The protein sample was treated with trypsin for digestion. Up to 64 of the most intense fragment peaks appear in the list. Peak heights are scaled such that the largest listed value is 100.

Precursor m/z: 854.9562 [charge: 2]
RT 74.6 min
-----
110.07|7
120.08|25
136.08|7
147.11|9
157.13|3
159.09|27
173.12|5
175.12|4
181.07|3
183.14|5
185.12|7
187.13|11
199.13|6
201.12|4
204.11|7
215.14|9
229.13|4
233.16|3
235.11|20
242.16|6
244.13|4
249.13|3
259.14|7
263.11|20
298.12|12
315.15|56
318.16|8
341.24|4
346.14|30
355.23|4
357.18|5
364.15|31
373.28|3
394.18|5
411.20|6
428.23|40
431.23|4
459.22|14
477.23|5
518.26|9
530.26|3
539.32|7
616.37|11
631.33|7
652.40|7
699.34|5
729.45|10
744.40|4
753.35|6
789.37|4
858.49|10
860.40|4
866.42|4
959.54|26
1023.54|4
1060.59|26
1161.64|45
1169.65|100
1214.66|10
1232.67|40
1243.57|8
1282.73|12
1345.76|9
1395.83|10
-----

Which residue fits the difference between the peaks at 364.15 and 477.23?
gap=113.08; residue=leucine or isoleucine (L/I); residue mass=113.08

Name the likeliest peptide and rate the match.
DFTLATTTEINELLK
Match probability: 99%

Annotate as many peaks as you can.
- 147.11: y1
- 373.28: y3
- 616.37: y5
- 729.45: y6
- 858.49: y7
- 959.54: y8
- 1060.59: y9
- 1161.64: y10
- 1232.67: y11
- 1345.76: y12
- 364.15: b3
- 477.23: b4
- 1214.66: y11-H2O
- 346.14: b3-H2O
- 459.22: b4-H2O
- 530.26: b5-H2O
- 235.11: a2
- 357.18: internal EIN
- 120.08: Imm-F

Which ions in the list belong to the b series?
b3 and b4.

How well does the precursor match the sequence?
That is an error of +2.8 ppm, since the calculated m/z is 854.9538.

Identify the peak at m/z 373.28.
The peak at m/z 373.28 is y3: the last 3 residues (LLK), charge 1+.

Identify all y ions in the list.
y1, y3, y5, y6, y7, y8, y9, y10, y11 and y12.